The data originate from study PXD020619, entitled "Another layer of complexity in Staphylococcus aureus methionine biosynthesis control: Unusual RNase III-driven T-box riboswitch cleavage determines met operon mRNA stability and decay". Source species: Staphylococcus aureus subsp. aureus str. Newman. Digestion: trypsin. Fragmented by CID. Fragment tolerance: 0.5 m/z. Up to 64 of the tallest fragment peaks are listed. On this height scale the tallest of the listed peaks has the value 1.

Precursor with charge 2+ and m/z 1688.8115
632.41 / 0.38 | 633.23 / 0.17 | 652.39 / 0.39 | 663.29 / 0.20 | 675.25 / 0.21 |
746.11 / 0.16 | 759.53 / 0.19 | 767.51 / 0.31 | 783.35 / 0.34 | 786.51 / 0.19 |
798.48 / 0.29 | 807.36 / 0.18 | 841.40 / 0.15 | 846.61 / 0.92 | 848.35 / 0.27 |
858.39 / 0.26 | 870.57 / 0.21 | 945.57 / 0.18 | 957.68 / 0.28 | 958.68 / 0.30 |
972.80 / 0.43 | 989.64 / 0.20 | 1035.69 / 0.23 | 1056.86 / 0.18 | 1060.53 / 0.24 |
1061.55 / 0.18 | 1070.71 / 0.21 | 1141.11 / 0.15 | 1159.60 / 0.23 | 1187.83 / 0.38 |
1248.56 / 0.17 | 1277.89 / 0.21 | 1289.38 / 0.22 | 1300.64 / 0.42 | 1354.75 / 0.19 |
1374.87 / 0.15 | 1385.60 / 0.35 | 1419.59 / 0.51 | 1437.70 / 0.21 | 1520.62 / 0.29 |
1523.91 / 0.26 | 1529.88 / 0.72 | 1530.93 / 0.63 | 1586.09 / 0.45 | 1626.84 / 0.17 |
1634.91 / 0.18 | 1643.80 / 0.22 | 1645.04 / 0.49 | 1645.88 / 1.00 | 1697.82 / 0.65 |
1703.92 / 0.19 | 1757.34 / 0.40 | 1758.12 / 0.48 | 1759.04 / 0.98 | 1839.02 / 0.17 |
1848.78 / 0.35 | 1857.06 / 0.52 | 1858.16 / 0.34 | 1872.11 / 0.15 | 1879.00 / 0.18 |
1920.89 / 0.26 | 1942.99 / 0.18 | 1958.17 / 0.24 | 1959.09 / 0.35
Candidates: {"GQQINEGDFAPDFTVLDNDLNQVTLADYAGK[Label:13C(6)15N(2)]": 0.90}
Modified residues: a heavy SILAC label on K31
Molecular formula: C141[13C]6H222N36[15N]2O53
Monoisotopic mass: 3375.5986 Da
Precursor error: +2.9 ppm
Matched intensity: 41%
Bonds covered: 12 of 30
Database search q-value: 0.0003
From protein: Thiol peroxidase (tpx, P66954)
Protein positions: 15-45
Neutral mass: 3375.608 Da
Order taken from the database: G1-F9, P11-F13, N18-D19, N21-Q22, T24-L25, A26-K31
Annotation:
632.41 / 0.38 "y6" | 633.23 / 0.17 "y6 M+1" | 652.39 / 0.39 "b6-18" | 663.29 / 0.20 "unassigned" | 675.25 / 0.21 "unassigned" |
746.11 / 0.16 "unassigned" | 759.53 / 0.19 "unassigned" | 767.51 / 0.31 "unassigned" | 783.35 / 0.34 "unassigned" | 786.51 / 0.19 "unassigned" |
798.48 / 0.29 "unassigned" | 807.36 / 0.18 "unassigned" | 841.40 / 0.15 "unassigned" | 846.61 / 0.92 "y8" | 848.35 / 0.27 "unassigned" |
858.39 / 0.26 "unassigned" | 870.57 / 0.21 "unassigned" | 945.57 / 0.18 "y9" | 957.68 / 0.28 "unassigned" | 958.68 / 0.30 "unassigned" |
972.80 / 0.43 "unassigned" | 989.64 / 0.20 "b9" | 1035.69 / 0.23 "unassigned" | 1056.86 / 0.18 "unassigned" | 1060.53 / 0.24 "b10" |
1061.55 / 0.18 "b10 M+1" | 1070.71 / 0.21 "unassigned" | 1141.11 / 0.15 "unassigned" | 1159.60 / 0.23 "unassigned" | 1187.83 / 0.38 "y11" |
1248.56 / 0.17 "unassigned" | 1277.89 / 0.21 "unassigned" | 1289.38 / 0.22 "unassigned" | 1300.64 / 0.42 "y12" | 1354.75 / 0.19 "unassigned" |
1374.87 / 0.15 "unassigned" | 1385.60 / 0.35 "unassigned" | 1419.59 / 0.51 "b13" | 1437.70 / 0.21 "unassigned" | 1520.62 / 0.29 "b14" |
1523.91 / 0.26 "unassigned" | 1529.88 / 0.72 "y14" | 1530.93 / 0.63 "y14 M+1" | 1586.09 / 0.45 "unassigned" | 1626.84 / 0.17 "y15-18" |
1634.91 / 0.18 "unassigned" | 1643.80 / 0.22 "unassigned" | 1645.04 / 0.49 "y15" | 1645.88 / 1.00 "unassigned" | 1697.82 / 0.65 "unassigned" |
1703.92 / 0.19 "unassigned" | 1757.34 / 0.40 "unassigned" | 1758.12 / 0.48 "y16" | 1759.04 / 0.98 "unassigned" | 1839.02 / 0.17 "y17-18" |
1848.78 / 0.35 "unassigned" | 1857.06 / 0.52 "y17" | 1858.16 / 0.34 "y17 M+1" | 1872.11 / 0.15 "unassigned" | 1879.00 / 0.18 "unassigned" |
1920.89 / 0.26 "unassigned" | 1942.99 / 0.18 "unassigned" | 1958.17 / 0.24 "y18" | 1959.09 / 0.35 "y18 M+1"